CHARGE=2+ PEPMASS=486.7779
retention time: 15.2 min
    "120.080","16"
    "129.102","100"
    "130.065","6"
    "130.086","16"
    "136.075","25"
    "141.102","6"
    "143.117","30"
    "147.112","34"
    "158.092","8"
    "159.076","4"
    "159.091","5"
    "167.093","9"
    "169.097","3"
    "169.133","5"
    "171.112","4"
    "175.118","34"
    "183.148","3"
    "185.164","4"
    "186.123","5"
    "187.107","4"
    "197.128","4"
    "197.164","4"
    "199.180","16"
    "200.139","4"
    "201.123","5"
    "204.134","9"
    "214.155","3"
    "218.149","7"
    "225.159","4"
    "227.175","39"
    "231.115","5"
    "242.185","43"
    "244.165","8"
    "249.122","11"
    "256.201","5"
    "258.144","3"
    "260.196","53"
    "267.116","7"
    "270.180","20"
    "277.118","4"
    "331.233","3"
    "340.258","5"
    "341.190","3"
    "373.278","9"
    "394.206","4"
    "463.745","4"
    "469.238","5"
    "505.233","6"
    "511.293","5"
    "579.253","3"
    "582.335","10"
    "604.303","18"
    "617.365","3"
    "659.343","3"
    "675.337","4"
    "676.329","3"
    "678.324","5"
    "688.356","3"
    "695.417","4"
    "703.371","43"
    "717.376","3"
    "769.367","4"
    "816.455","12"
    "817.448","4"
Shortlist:
1) (cam)-VLVVTNDR, probable, 85%
PTMs: carbamidomethylation on the N-terminus
Chemical formula: C41H73N13O14
Monoisotopic mass: 971.5400 Da
Precursor mass error: +1.3 ppm
Matched intensity: 38%
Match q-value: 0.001
Observed mass: 971.541 Da
Order not shown by the fragments: T5-D7
Matched peaks:
    "120.080","16" (?)
    "129.102","100" (a1)
    "130.065","6" (?)
    "130.086","16" (?)
    "136.075","25" (?)
    "141.102","6" (?)
    "143.117","30" (?)
    "147.112","34" (?)
    "158.092","8" (y1-NH3)
    "159.076","4" (?)
    "159.091","5" (?)
    "167.093","9" (?)
    "169.097","3" (?)
    "169.133","5" (?)
    "171.112","4" (?)
    "175.118","34" (y1)
    "183.148","3" (?)
    "185.164","4" (?)
    "186.123","5" (?)
    "187.107","4" (?)
    "197.128","4" (?)
    "197.164","4" (?)
    "199.180","16" (?)
    "200.139","4" (?)
    "201.123","5" (?)
    "204.134","9" (?)
    "214.155","3" (?)
    "218.149","7" (?)
    "225.159","4" (?)
    "227.175","39" (?)
    "231.115","5" (?)
    "242.185","43" (a2)
    "244.165","8" (?)
    "249.122","11" (?)
    "256.201","5" (?)
    "258.144","3" (?)
    "260.196","53" (?)
    "267.116","7" (?)
    "270.180","20" (b2)
    "277.118","4" (?)
    "331.233","3" (?)
    "340.258","5" (?)
    "341.190","3" (?)
    "373.278","9" (?)
    "394.206","4" (?)
    "463.745","4" (?)
    "469.238","5" (?)
    "505.233","6" (y4)
    "511.293","5" (?)
    "579.253","3" (?)
    "582.335","10" (?)
    "604.303","18" (y5)
    "617.365","3" (?)
    "659.343","3" (?)
    "675.337","4" (?)
    "676.329","3" (?)
    "678.324","5" (?)
    "688.356","3" (?)
    "695.417","4" (?)
    "703.371","43" (y6)
    "717.376","3" (?)
    "769.367","4" (?)
    "816.455","12" (y7)
    "817.448","4" (?)

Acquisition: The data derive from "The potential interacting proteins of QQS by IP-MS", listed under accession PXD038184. Origin (species): Arabidopsis thaliana. Recorded for this sample: material: anthers; time: flower stage 12-15; extract: immunoprecipitate. Protease used: trypsin. Fragmentation: HCD; instrument: LTQ.